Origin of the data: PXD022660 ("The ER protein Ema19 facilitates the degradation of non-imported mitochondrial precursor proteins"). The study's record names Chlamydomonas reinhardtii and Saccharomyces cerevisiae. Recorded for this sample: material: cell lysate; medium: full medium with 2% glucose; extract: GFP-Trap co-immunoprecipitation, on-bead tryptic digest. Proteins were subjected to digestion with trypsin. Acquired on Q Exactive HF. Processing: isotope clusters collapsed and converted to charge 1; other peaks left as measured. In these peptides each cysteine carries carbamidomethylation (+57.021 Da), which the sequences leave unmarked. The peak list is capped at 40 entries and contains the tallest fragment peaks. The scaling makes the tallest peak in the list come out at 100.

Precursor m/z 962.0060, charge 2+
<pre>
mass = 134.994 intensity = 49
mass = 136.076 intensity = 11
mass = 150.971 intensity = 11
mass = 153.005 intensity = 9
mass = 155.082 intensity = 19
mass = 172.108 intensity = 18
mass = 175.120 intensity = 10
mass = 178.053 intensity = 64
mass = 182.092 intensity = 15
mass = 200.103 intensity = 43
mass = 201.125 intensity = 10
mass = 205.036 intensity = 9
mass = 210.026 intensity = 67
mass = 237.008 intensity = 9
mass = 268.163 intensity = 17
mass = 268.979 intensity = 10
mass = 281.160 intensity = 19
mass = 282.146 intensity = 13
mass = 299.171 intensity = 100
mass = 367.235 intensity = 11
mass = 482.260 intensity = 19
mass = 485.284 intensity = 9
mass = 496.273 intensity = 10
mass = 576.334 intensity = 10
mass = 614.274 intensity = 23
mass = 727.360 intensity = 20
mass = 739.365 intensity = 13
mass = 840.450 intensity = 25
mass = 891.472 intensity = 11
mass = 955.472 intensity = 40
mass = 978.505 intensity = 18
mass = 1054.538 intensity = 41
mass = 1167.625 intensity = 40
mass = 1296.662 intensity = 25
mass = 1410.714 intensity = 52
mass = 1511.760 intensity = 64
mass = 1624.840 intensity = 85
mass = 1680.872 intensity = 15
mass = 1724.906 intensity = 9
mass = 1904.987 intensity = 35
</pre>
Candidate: no peptide assigned
Measured neutral mass: 1921.997 Da